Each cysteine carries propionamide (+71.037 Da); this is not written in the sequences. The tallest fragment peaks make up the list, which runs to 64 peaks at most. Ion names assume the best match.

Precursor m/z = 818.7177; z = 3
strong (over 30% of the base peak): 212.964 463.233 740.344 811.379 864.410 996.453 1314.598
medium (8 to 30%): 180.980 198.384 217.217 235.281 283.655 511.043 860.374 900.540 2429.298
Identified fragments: 463.23 [y4]; 740.34 [y6 +NY]; 811.38 [y7 +A]; 996.45 [y9 +GQ]; 1314.60 [y12 +GNF]; 864.41 [b9]
Putative IDs:
#1 IIM[Oxidation]TSSASGIYGNFGQANYCAAK (confidence 90%)
Chemical formula: C106H164N28O35S2
Theoretical neutral mass: 2453.1355 Da
Precursor mass error: -1.7 ppm
Explained intensity: 50%
Bonds covered: 6 of 22
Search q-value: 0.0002
Species: Bos taurus
Precursor neutral mass: 2453.131 Da

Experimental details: Sample organism: Bos taurus. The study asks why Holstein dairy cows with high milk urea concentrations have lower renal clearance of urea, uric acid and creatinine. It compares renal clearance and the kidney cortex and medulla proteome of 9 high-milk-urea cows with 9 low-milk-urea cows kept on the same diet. The sample: strain: German Holstein; material: kidney cortex and medulla; medium: total mixed ration, 15% crude protein. The protease here was trypsin. Instrument = Q Exactive HF.